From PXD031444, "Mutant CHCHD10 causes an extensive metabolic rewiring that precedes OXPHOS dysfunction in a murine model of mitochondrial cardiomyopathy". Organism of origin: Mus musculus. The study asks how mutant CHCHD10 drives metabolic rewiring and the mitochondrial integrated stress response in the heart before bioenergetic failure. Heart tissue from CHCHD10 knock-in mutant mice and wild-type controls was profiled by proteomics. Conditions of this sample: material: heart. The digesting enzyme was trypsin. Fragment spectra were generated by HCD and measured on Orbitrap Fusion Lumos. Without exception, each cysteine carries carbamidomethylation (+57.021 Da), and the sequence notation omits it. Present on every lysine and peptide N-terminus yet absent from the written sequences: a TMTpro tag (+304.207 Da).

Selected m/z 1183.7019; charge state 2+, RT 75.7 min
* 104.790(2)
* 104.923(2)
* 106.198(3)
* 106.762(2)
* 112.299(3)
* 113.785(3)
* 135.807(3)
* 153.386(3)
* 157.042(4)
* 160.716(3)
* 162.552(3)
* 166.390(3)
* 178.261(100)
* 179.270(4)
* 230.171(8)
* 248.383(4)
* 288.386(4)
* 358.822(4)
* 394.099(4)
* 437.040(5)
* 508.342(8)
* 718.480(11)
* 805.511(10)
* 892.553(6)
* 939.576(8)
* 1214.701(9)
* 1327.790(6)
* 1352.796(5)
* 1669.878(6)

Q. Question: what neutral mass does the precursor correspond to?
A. The m/z less the proton mass (1.00728), all multiplied by 2, is 2365.389 Da.

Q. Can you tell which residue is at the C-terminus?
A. K = lysine.

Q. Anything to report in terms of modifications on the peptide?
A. No, none to report.

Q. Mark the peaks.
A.
  508.342 y2
  718.480 y4
  805.511 y5
  939.576 b3
  1214.701 b5
  1327.790 b6

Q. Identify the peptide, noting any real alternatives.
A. SKDFQLFSSPLGK (confidence 99%)

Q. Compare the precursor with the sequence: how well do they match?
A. Theoretical m/z = 1183.6986, thus error = +2.8 ppm.

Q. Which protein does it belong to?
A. Serotransferrin (Tf, Q921I1), residues 298 to 310.

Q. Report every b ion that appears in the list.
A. b3, b5 and b6.